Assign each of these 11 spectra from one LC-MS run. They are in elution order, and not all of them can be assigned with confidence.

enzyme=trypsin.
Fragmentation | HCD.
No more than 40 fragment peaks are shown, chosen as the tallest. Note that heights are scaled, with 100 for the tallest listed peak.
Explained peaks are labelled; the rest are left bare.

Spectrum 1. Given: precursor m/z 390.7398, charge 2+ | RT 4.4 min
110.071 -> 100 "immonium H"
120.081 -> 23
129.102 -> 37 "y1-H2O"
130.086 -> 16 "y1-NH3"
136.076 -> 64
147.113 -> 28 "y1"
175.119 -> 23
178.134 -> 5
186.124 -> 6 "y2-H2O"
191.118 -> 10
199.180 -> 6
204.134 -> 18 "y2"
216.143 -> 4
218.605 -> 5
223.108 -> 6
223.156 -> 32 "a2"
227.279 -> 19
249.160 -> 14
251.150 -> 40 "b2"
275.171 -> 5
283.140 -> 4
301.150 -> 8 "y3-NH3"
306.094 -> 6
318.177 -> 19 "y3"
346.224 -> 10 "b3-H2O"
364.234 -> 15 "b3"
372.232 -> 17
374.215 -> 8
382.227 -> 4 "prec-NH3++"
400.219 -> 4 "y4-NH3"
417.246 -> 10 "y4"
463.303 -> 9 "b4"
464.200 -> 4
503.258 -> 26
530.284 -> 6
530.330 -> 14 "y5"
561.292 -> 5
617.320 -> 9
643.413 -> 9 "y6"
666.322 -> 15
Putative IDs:
1. HLIVNGK, 99%
Cleavages seen: 6 of 6
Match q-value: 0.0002
Measured neutral mass: 779.465 Da

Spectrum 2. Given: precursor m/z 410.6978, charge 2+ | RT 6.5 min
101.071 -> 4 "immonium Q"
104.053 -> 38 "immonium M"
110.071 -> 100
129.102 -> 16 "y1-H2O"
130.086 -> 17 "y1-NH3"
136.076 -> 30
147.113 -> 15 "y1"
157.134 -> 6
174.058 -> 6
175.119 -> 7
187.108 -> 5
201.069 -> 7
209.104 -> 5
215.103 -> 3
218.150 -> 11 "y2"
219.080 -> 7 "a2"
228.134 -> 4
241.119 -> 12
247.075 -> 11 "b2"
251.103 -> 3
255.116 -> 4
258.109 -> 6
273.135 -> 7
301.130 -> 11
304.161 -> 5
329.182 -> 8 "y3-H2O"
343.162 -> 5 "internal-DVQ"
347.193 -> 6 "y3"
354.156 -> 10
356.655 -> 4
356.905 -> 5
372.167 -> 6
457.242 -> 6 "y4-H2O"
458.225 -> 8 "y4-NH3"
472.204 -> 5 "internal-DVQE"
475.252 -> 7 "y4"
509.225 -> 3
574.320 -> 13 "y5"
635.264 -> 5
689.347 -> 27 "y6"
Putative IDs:
1. MDVQEAK, 99%
Cleavages seen: 6 of 6
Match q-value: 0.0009
Measured neutral mass: 819.381 Da

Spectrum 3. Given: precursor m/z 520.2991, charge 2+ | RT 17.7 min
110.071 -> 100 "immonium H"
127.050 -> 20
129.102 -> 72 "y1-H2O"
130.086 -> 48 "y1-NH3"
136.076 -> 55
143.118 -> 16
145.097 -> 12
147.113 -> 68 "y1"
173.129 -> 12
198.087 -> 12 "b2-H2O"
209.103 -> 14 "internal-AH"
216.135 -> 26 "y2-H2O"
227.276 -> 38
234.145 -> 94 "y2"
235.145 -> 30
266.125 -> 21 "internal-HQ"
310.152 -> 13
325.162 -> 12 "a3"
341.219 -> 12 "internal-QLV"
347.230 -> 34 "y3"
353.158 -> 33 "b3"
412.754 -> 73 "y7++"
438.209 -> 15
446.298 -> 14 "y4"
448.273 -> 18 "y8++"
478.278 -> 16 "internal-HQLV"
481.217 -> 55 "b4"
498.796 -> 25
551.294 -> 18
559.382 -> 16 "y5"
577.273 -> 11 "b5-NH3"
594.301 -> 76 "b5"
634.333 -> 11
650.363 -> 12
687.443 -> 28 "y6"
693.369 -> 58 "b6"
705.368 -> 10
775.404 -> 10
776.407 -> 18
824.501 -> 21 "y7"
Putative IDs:
1. (carb)-TAHQLVLSK, 90%
Cleavages seen: 8 of 8
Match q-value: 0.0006
Measured neutral mass: 1038.584 Da

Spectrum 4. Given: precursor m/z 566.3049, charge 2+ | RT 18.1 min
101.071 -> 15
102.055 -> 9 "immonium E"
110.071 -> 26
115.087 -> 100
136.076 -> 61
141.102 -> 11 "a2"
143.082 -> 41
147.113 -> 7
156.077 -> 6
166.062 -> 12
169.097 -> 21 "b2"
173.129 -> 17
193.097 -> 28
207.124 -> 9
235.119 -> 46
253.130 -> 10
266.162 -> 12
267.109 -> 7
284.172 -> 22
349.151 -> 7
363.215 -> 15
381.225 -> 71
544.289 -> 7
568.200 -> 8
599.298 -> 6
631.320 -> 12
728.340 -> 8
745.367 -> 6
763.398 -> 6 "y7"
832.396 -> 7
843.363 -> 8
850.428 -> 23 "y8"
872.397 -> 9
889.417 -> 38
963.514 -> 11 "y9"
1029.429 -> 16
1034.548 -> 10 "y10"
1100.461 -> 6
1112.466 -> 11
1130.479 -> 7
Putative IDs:
1. PAISASESITR, 80%
2. none of these, 20%
Measured neutral mass: 1130.595 Da

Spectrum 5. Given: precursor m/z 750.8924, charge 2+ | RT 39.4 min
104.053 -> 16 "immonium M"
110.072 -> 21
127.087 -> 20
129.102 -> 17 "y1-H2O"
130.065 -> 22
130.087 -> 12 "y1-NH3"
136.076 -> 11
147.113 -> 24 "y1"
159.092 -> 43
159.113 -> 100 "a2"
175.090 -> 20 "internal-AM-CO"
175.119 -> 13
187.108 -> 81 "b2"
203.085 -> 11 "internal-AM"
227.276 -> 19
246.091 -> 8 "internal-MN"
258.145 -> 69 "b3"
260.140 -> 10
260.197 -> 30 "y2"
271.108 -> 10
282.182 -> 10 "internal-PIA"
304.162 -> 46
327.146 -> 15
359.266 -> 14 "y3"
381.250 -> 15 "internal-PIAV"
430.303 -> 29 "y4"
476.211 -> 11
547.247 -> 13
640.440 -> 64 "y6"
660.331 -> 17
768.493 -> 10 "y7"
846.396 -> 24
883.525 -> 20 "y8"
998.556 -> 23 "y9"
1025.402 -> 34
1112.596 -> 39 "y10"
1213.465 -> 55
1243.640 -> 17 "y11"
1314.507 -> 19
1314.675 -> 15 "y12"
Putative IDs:
1. SVAMNDDQPIAVLK, 50%
2. SVAMNDDQPLAVLK, 50%
Mass alone cannot separate the I and L versions.
Measured neutral mass: 1499.770 Da

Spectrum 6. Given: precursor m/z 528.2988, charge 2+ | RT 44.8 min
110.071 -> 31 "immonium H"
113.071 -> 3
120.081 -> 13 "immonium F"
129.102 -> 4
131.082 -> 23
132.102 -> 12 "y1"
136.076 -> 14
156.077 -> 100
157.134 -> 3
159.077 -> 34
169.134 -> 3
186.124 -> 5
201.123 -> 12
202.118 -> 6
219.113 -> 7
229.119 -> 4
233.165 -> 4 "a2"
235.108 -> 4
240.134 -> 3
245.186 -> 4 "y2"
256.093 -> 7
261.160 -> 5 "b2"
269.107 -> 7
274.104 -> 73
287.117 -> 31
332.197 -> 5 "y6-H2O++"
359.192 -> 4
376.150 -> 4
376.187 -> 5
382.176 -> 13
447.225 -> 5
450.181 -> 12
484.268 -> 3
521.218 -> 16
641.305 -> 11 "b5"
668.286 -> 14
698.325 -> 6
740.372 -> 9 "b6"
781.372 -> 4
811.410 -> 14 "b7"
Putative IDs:
1. IFNHEVALI, 80%
2. none of these, 20%
Measured neutral mass: 1054.583 Da

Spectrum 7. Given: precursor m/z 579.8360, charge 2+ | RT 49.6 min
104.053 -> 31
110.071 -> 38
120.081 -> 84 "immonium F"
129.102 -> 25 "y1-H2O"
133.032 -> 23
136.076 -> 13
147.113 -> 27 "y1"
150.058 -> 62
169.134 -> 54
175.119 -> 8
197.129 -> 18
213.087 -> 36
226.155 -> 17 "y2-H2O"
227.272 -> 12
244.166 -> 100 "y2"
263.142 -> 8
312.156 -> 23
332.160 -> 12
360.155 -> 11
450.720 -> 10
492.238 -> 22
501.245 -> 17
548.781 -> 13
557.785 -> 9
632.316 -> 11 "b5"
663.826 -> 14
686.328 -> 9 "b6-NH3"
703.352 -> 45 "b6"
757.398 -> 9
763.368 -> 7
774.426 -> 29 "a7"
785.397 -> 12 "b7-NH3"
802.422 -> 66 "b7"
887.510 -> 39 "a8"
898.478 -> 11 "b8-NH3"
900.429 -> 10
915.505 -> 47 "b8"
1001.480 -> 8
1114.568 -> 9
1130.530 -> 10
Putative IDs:
1. (carb)-RDFVAAVLPK, 25%
2. none of these, 75%
Measured neutral mass: 1157.657 Da

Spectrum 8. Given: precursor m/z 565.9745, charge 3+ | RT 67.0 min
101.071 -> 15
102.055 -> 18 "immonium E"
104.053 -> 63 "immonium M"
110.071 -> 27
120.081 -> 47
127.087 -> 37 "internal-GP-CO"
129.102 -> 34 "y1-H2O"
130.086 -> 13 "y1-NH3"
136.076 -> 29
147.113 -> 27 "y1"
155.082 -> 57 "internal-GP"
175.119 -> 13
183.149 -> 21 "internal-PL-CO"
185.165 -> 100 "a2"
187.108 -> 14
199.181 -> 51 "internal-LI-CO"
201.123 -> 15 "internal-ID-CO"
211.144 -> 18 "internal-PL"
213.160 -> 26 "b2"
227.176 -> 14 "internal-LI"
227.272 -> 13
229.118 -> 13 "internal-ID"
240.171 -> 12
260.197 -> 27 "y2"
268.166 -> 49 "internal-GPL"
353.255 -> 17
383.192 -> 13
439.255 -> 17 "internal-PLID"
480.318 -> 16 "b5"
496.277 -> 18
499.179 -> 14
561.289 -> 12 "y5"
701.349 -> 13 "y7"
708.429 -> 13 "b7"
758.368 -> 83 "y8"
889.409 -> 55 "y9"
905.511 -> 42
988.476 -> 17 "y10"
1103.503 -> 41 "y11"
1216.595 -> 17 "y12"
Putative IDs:
1. LVGPLIDVMGS(-h2o)AGEDLK, 85%
2. none of these, 15%
Cleavages seen: 10 of 16
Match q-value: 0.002
Measured neutral mass: 1694.902 Da

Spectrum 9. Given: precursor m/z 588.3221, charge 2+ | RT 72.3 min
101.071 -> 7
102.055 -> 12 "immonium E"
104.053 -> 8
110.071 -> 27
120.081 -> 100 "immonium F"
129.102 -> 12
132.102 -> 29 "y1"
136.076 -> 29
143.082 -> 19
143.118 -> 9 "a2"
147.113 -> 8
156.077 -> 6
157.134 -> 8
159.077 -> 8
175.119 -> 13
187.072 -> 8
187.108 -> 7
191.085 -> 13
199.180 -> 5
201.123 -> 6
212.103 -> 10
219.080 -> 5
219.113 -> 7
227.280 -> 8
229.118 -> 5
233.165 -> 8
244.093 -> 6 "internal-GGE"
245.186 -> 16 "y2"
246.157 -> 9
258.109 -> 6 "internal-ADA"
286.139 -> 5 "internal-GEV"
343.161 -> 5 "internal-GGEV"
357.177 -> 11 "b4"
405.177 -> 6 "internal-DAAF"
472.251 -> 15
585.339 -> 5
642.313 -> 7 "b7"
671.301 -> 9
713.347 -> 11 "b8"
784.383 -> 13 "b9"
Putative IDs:
1. LGGEVADAAFII, 99%
Cleavages seen: 6 of 11
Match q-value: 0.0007
Measured neutral mass: 1174.630 Da

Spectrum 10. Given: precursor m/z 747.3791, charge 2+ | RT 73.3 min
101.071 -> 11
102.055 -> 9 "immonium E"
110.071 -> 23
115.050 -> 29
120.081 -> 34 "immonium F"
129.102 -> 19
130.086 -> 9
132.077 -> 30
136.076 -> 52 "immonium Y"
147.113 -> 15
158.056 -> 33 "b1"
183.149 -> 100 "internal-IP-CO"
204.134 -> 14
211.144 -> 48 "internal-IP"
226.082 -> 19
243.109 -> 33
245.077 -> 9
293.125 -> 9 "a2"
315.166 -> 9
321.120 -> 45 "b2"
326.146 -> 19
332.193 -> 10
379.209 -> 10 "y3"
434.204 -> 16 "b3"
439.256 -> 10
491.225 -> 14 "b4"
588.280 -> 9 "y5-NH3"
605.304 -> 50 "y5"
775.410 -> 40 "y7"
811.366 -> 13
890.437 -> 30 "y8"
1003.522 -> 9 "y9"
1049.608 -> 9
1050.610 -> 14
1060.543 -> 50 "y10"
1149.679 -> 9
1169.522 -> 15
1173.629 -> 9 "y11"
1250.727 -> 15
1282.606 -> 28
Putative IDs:
1. (carb)-NYLGIDGIPEFGR, 90%
Cleavages seen: 8 of 12
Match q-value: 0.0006
Measured neutral mass: 1492.744 Da

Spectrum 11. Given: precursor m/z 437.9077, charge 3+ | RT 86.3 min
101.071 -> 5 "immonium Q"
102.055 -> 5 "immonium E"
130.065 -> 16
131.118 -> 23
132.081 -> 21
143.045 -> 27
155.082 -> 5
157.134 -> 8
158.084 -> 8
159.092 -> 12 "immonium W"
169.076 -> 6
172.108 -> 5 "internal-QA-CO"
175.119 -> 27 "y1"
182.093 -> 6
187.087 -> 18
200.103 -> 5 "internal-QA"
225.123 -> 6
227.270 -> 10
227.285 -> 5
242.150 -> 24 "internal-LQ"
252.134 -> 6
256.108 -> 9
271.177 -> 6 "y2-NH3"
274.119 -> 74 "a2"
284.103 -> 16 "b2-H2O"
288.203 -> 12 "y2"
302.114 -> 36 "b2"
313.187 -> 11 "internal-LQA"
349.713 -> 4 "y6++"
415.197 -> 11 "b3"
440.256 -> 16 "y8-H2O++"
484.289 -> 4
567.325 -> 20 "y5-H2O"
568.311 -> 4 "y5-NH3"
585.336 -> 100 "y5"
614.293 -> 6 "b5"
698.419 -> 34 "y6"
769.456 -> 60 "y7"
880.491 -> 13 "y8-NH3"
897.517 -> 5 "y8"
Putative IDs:
1. DWLQAIES(-h2o)VIR, 50%
2. DWLQAIE(-h2o)SVIR, 35%
Localization is not certain.
Measured neutral mass: 1310.701 Da